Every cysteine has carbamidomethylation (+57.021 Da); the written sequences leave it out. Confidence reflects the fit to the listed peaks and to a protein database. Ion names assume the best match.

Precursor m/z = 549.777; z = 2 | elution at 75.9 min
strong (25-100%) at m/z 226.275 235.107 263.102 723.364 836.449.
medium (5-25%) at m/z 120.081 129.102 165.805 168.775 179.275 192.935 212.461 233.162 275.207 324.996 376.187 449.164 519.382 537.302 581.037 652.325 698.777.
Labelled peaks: 275.207 (y_2 +KK), 537.302 (y_4 +DF), 652.325 (y_5 +D), 723.364 (y_6 +A), 836.449 (y_7 +L), 263.102 (b_2 +DF), 376.187 (b_3 +L), 129.102 (y_1-H2O), 235.107 (a_2), 449.164 (int ADDF), 120.081 (immonium F)
Sequence: DFLADDFKK (firm, 99%)
Calculated monoisotopic mass: 1097.5393 Da
Share of listed intensity explained: 67%
Backbone bonds with an ion: 5 of 8
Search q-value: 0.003
Termini: one end was not made by the enzyme
Stretches of unproven order: D1-F2, D6-F7

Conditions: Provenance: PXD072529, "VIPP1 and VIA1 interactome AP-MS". The study's record names Synechocystis sp. PCC 6803 and Chlamydomonas reinhardtii. Conditions of this sample: extract: co-immunoprecipitation eluate, in-gel trypsin digest. The digest was prepared with trypsin. Fragmentation = HCD.